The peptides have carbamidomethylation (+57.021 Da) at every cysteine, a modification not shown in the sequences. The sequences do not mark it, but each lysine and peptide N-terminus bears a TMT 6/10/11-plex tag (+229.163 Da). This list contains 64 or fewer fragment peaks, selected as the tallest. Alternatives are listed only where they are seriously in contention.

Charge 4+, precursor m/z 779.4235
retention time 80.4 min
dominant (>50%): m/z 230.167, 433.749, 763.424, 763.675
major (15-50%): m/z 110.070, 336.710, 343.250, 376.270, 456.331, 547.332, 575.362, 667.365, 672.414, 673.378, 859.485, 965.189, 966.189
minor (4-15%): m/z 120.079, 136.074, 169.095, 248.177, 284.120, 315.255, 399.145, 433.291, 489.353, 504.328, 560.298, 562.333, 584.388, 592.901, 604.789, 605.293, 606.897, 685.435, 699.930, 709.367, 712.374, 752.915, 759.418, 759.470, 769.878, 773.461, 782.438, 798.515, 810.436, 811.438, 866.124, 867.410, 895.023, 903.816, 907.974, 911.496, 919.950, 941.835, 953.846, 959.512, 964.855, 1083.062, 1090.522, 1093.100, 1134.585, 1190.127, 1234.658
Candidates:
* LLQTIGKGEFGDVM(ox)LGDYRGNK	99%
Modified residues: oxidation on M14 | Elemental formula: C130[13C]12H231N32[15N]3O40S | Matched intensity: 51% | Bond coverage: 12 of 21 | Taxon: Mus musculus | Precursor neutral mass: 3113.665 Da
What each peak is: 120.079: Imm-F; 136.074: Imm-Y; 230.167: cleaved tag; 315.255: a1; 343.250: b1; 376.270: y1; 433.749: y5 2+; 456.331: b2; 547.332: y3; 584.388: b3; 606.897: b7 2+; 685.435: b4; 699.930: b9 2+; 763.424: precursor-CH4SO 4+; 763.675: precursor-CH4SO 4+ M+1; 773.461: b10 2+; 798.515: b5; 859.485: b12 2+; 1134.585: y8-NH3; 1234.658: y9-CH4SO

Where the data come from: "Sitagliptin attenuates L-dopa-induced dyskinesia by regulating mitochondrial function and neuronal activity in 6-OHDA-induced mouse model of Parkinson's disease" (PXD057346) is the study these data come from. The sample originates from Mus musculus. Conditions of this sample: run type: fraction series; material: striatum; mixed conditions: vehicle + L-dopa and sitagliptin + L-dopa; fraction: fraction 01. Enzyme: trypsin. Measured on Orbitrap Exploris 240 (HCD).